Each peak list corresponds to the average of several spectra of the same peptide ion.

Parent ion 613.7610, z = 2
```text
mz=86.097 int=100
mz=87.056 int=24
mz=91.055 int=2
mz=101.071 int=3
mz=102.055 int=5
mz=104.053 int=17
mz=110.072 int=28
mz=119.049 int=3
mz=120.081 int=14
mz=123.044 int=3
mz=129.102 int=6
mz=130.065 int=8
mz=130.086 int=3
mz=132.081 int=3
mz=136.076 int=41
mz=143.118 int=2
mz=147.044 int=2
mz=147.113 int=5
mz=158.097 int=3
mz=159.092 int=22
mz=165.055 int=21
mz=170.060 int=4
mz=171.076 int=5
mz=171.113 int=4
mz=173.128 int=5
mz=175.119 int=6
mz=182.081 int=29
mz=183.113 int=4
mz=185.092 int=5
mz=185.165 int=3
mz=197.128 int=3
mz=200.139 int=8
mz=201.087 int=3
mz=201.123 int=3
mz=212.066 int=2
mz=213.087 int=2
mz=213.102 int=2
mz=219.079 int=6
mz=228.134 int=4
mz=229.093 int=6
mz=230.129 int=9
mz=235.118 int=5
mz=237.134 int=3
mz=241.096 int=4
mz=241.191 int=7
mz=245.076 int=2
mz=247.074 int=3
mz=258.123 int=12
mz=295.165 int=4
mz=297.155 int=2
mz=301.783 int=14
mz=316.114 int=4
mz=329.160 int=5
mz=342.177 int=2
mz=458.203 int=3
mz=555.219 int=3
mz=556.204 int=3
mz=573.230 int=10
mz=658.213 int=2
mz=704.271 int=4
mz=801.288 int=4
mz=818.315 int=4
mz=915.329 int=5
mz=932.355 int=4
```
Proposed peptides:
1. WAAEDMNNLY [confident]
Modifications: none
Chemical formula: C54H75N13O18S
Theoretical neutral mass: 1225.5074 Da
Intensity explained: 64%
Cleavages seen: 8 of 9
Order not fixed by the main ion series: W1-A2
Annotation: [(86.097, "immonium L/I"), (136.076, "immonium Y"), (182.081, "y1"), (87.056, "immonium N"), (159.092, "immonium W"), (104.053, "immonium M"), (258.123, "b2"), (573.230, "b5"), (230.129, "a2"), (200.139, "internal NL-CO"), (219.079, "internal DM-CO"), (229.093, "internal NN"), (915.329, "b8-NH3"), (102.055, "immonium E"), (329.160, "b3"), (316.114, "internal AED"), (295.165, "y2"), (801.288, "b7-NH3"), (228.134, "internal NL"), (704.271, "b6"), (932.355, "b8"), (818.315, "b7"), (247.074, "internal DM"), (458.203, "b4"), (555.219, "b5-H2O"), (201.087, "internal AE"), (245.076, "internal ED"), (342.177, "internal NNL")]

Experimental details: Sample: Escherichia coli. Precursor fragmentation: HCD.